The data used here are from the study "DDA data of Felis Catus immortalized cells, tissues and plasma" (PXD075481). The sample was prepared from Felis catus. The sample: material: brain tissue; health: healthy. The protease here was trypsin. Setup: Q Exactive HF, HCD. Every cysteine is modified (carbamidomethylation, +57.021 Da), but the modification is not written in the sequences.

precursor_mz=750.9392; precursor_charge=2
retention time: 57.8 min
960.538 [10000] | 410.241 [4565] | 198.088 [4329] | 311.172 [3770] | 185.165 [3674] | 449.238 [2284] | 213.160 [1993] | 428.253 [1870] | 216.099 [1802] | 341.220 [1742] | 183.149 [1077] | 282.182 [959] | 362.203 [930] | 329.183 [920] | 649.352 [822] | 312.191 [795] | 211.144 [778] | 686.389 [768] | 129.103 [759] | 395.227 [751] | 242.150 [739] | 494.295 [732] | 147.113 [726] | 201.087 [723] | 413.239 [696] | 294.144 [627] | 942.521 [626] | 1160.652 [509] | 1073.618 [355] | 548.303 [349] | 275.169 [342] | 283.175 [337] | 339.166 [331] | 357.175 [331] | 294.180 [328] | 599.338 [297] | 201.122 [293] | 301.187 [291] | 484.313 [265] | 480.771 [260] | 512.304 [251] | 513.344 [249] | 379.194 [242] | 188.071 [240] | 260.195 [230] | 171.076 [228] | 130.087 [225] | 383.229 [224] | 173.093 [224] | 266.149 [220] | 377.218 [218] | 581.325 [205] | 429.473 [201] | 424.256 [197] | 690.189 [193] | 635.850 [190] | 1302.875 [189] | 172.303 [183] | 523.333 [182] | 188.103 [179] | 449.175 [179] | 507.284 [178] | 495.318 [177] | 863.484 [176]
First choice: VIQSIPITTVSSGAK
ID confidence: 0.99
Not ruled out: -
Modified residues: none | Molecular formula: C66H117N17O22 | Monoisotopic mass: 1499.8559 Da | Intensity explained: 83% | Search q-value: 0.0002 | Observed mass: 1499.864 Da
What each peak is:
129.10 y_1-H2O
130.09 y_1-NH3
147.11 y_1
183.15 int IP-CO
185.17 a_2
188.10 int QS-CO
198.09 int QS-H2O
201.12 y_2-NH3
211.14 int IP
213.16 b_2
216.10 int QS
242.15 int IQ
275.17 y_3
294.18 int PIT-H2O
311.17 int IQS-H2O
312.19 int PIT
329.18 int IQS
341.22 b_3
362.20 y_4
410.24 b_4-H2O
413.24 int PITT
428.25 b_4
449.24 y_5
480.77 y_10²⁺
512.30 int PITTV
523.33 b_5-H2O
548.30 y_6
599.34 int PITTVS
635.85 y_13-H2O²⁺
649.35 y_7
863.48 y_9
942.52 y_10-H2O
960.54 y_10
1073.62 y_11
1160.65 y_12